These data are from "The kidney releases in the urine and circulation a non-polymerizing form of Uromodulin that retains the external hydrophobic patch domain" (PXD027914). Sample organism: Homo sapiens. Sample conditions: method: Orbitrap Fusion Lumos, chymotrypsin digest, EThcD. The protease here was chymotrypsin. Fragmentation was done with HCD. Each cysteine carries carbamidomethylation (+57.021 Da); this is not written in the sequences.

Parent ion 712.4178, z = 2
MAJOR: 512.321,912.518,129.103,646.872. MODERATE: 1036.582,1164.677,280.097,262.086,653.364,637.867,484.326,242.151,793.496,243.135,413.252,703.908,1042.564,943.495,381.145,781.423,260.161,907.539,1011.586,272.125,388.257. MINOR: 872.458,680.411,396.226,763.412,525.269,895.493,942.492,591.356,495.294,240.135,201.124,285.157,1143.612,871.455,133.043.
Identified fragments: 242.15 [y2-H2O] | 243.14 [y2-NH3] | 260.16 [y2] | 285.16 [internal-GQV] | 388.26 [y3] | 396.23 [b4-NH3] | 413.25 [b4] | 484.33 [a5] | 495.29 [b5-NH3] | 512.32 [b5] | 525.27 [internal-PALNE] | 637.87 [b12-H2O++] | 646.87 [b12++] | 653.36 [internal-PALNEK] | 680.41 [b7] | 703.91 [precursor-NH3++] | 793.50 [b8] | 895.49 [y8-NH3] | 907.54 [b9] | 912.52 [y8] | 1011.59 [y9] | 1036.58 [b10] | 1164.68 [b11]
Peptide candidates:
1. KGQVVPALNEKQL - 0.99
Modifications: none; Molecular formula: C63H110N18O19; Share of listed intensity explained: 67%; Backbone bonds with an ion: 8 of 12; From protein: Carboxypeptidase N subunit 2 (CPN2, P22792); Residues: 431-443; Observed mass: 1422.821 Da